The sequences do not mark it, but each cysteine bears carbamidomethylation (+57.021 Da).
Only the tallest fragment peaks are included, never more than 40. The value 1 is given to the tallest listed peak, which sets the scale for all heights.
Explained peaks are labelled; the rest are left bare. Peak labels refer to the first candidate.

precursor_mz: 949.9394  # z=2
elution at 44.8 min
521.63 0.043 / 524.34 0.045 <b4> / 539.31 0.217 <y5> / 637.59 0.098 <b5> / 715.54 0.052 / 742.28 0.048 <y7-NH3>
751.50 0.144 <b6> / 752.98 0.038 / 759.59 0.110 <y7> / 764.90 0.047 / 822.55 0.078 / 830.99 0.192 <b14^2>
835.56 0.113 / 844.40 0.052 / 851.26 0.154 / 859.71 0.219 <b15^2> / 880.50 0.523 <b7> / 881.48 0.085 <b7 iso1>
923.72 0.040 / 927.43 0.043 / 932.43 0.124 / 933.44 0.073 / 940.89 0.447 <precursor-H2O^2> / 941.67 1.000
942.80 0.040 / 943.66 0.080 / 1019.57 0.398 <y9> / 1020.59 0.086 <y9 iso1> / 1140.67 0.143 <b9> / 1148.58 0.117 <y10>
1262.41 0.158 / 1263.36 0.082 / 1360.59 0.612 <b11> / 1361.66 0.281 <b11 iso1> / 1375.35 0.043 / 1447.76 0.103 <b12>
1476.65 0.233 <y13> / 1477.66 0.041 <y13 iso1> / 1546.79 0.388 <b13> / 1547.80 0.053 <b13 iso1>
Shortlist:
1) HWVTLNEPYGYSVNGY 99%
Elemental formula: C89H119N21O26
Calculated mass: 1897.8635 Da
Explained intensity: 67%
Cleavages seen: 11 of 15
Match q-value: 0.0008
Observed mass: 1897.864 Da
Specificity: one end was not made by the enzyme
Residues the ladder does not order: H1-V3, P8-Y9, G10-Y11

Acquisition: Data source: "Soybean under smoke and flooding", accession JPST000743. The protease used was trypsin. Instrument: LTQ Orbitrap. Expect fragment mass errors of up to 0.5 m/z.